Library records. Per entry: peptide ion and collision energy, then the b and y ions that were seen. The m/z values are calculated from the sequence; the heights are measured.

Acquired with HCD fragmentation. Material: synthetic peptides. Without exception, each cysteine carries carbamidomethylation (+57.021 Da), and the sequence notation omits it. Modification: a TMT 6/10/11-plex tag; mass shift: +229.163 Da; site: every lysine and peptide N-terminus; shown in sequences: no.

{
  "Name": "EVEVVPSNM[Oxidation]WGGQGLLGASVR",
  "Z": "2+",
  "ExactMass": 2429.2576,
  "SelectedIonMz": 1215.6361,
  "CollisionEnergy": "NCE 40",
  "x": [175.119, 274.187, 359.213, 361.219, 432.257, 458.281, 489.278, 587.324, 602.362, 686.392, 715.446, 772.468, 785.461, 900.526, 957.548, 1014.569, 1083.588, 1200.648],
  "y": [9, 3, 38, 3, 2, 22, 5, 100, 3, 58, 2, 5, 33, 2, 3, 7, 2, 7],
  "ann": ["y(1)", "y(2)", "b(1)", "y(3)", "y(4)", "b(2)", "y(5)", "b(3)", "y(6)", "b(4)", "y(7)", "y(8)", "b(5)", "y(9)", "y(10)", "y(11)", "b(8)", "y(12)"]
}

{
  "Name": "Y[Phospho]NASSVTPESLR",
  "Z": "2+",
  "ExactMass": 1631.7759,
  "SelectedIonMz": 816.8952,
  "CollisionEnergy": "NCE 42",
  "x": [175.119, 288.203, 375.235, 473.200, 504.278, 587.243, 601.330, 658.280, 702.378, 745.312, 801.446, 832.344, 888.479, 931.412, 975.511, 1032.460, 1046.548, 1160.591],
  "y": [100, 18, 60, 39, 4, 39, 56, 27, 19, 20, 9, 23, 14, 10, 16, 4, 10, 13],
  "ann": ["y(1)", "y(2)", "y(3)", "b(1)", "y(4)", "b(2)", "y(5)", "b(3)", "y(6)", "b(4)", "y(7)", "b(5)", "y(8)", "b(6)", "y(9)", "b(7)", "y(10)", "y(11)"]
}

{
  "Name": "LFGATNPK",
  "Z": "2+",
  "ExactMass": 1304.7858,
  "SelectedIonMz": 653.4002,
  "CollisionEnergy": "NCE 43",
  "x": [343.254, 376.276, 473.328, 490.323, 547.344, 587.371, 618.381, 688.419, 719.429, 759.456, 816.478, 833.472, 963.546],
  "y": [71, 25, 100, 18, 20, 9, 16, 6, 10, 2, 7, 14, 5],
  "ann": ["b(1)", "y(1)", "y(2)", "b(2)", "b(3)", "y(3)", "b(4)", "y(4)", "b(5)", "y(5)", "y(6)", "b(6)", "y(7)"]
}

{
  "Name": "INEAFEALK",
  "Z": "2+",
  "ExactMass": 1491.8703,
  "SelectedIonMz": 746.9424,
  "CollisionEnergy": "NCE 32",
  "x": [343.254, 376.276, 457.297, 489.360, 560.397, 586.340, 657.377, 689.440, 804.445, 836.508, 907.545, 933.488, 1004.525, 1036.588, 1117.609, 1150.631],
  "y": [94, 100, 33, 45, 77, 74, 58, 44, 39, 52, 56, 69, 55, 20, 43, 86],
  "ann": ["b(1)", "y(1)", "b(2)", "y(2)", "y(3)", "b(3)", "b(4)", "y(4)", "b(5)", "y(5)", "y(6)", "b(6)", "b(7)", "y(7)", "b(8)", "y(8)"]
}

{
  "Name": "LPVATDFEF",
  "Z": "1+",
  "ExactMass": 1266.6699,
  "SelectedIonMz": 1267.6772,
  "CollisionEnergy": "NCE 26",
  "x": [343.254, 440.307, 539.375, 610.413, 658.272, 711.460, 729.309, 826.487, 925.430, 973.556, 1102.598],
  "y": [58, 4, 33, 35, 2, 22, 4, 100, 93, 35, 71],
  "ann": ["b(1)", "b(2)", "b(3)", "b(4)", "y(5)", "b(5)", "y(6)", "b(6)", "y(8)", "b(7)", "b(8)"]
}

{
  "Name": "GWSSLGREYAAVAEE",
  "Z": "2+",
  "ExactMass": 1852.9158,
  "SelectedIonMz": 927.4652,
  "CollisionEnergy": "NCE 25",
  "x": [148.060, 277.103, 287.192, 348.140, 447.209, 473.271, 487.274, 518.246, 551.796, 560.303, 589.283, 633.327, 647.335, 668.846, 704.365, 752.346, 753.899, 760.419, 789.417, 853.939, 973.542, 1094.511, 1207.595, 1336.685, 1381.659, 1407.722, 1506.790],
  "y": [1, 5, 4, 7, 4, 7, 2, 3, 3, 3, 2, 6, 3, 10, 23, 2, 77, 4, 57, 100, 2, 4, 2, 2, 2, 2, 2],
  "ann": ["y(1)", "y(2)", "b(1)", "y(3)", "y(4)", "b(2)", "b(7)^2", "y(5)", "b(8)^2", "b(3)", "y(6)", "b(9)^2", "b(4)", "b(10)^2", "b(11)^2", "y(7)", "b(12)^2", "b(5)", "b(13)^2", "b(14)^2", "b(7)", "y(10)", "y(11)", "b(10)", "y(13)", "b(11)", "b(12)"]
}